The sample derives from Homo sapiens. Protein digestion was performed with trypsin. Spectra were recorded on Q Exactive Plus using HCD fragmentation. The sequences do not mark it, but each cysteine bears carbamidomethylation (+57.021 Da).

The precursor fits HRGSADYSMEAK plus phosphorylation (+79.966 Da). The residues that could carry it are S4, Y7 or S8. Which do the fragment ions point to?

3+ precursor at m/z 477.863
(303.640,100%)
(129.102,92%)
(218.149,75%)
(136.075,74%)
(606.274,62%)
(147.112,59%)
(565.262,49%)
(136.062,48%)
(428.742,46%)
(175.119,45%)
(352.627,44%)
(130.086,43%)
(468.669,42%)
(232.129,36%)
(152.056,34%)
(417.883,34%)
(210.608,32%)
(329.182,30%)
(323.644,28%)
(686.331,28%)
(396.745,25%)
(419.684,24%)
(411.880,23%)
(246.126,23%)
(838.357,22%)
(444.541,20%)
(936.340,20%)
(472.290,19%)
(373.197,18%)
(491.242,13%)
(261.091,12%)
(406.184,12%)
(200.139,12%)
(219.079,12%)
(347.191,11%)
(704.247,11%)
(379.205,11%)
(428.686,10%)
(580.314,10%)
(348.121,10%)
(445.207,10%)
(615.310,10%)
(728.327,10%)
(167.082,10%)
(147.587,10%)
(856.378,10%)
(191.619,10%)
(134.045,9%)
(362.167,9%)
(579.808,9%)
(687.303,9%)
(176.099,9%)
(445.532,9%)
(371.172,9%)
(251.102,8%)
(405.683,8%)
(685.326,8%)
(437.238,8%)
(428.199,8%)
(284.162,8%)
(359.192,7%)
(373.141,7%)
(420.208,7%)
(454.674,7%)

Localized to S4: HRGS(+79.97)ADYSMEAK. The observation of b6++ at 352.627, b6 at 704.247 and y6 at 728.327 is consistent with S4 and inconsistent with Y7. b6++ at 352.627, y5 at 565.262 and b6 at 704.247: consistent with S4, not with S8.

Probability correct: 99%
Fragment assignments: [(129.102, "y1-H2O"), (130.086, "y1-NH3"), (136.075, "imm Y"), (147.112, "y1"), (147.587, "b2++"), (176.099, "b3++"), (200.139, "y2-H2O"), (210.608, "b4-H3PO4++"), (218.149, "y2"), (219.079, "int. SM"), (246.126, "b5-H3PO4++"), (251.102, "int. YS"), (261.091, "int. ME"), (303.640, "b6-H3PO4++"), (329.182, "y3-H2O"), (347.191, "y3"), (348.121, "int. SME"), (352.627, "b6++"), (420.208, "b4-H3PO4"), (428.686, "b8-H3PO4++"), (445.207, "p-H3PO4+++"), (468.669, "b8-H2O++"), (491.242, "b5-H3PO4"), (565.262, "y5"), (606.274, "b6-H3PO4"), (704.247, "b6"), (728.327, "y6"), (856.378, "b8-H3PO4"), (936.340, "b8-H2O")]